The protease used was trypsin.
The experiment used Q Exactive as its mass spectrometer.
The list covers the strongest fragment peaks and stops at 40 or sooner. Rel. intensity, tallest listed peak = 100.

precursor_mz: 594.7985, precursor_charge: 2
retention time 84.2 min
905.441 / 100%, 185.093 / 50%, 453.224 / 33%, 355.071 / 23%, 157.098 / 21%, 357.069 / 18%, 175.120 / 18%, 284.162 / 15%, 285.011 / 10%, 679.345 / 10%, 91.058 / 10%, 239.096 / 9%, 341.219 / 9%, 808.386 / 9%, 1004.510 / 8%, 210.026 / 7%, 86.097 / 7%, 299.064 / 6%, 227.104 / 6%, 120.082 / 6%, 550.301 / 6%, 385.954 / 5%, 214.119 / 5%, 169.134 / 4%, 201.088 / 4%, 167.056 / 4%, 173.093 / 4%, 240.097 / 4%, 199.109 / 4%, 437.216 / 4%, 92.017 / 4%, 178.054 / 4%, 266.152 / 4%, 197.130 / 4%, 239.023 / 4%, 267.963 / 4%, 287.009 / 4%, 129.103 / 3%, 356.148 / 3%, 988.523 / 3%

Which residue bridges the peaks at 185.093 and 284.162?
With a residue mass of 99.068, valine (V) matches the gap of 99.069.

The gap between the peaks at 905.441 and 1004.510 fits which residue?
The distance between the peaks is 99.069, which fits the residue mass of valine (V), 99.068.

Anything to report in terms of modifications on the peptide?
No, nothing to report.

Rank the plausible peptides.
1. SPVPEEIFDR (confidence 99%)

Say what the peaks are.
immonium L/I at 86.097, immonium F at 120.082, a2 at 157.098, int(PV-CO) at 169.134, y1 at 175.120, b2 at 185.093, int(PV) at 197.130, int(PE-CO) at 199.109, int(PE) at 227.104, b3-H2O at 266.152, b3 at 284.162, int(PEE) at 356.148, y3 at 437.216, y7^2+ at 453.224, y4 at 550.301, y5 at 679.345, y6 at 808.386, y7 at 905.441, y8 at 1004.510

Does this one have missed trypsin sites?
Zero.

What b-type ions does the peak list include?
b2 and b3.

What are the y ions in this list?
y1, y3, y4, y5, y6, y7 and y8.

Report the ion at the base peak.
The ion y7 gives the peak at m/z 905.441; it corresponds to the last 7 residues (PEEIFDR), charge 1+.